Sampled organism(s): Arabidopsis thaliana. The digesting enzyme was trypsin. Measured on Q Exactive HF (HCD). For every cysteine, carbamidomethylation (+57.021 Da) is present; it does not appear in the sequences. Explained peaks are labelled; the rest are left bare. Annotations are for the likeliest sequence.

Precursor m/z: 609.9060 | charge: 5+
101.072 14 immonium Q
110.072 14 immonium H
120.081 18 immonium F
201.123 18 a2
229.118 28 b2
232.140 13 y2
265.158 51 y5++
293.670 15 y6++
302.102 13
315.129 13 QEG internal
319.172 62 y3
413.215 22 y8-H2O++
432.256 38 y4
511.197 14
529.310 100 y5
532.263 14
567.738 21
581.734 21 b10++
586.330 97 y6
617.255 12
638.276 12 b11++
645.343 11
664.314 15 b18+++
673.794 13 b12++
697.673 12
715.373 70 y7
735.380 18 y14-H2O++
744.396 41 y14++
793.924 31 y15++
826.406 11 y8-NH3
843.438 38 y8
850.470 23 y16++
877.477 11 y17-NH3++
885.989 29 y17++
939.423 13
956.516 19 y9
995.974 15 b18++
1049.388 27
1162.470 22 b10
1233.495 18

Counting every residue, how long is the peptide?
The peptide is 28 residues long.

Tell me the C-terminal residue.
Arginine [R].

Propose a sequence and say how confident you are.
IDM[+15.9949]GCHIDGFIALVGHTHVLQEGPLSGR (prob. 0.99)

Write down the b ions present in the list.
b2, b10, b11, b12 and b18.

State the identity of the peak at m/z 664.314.
m/z 664.314 represents b18+++, namely the first 18 residues (IDMGCHIDGFIALVGHTH), charge 3+.

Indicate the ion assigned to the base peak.
m/z 529.310 is assigned as y5, that is, the last 5 residues (PLSGR), charge 1+.

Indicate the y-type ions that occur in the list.
y2, y3, y4, y5, y6, y7, y8, y9, y14, y15, y16 and y17.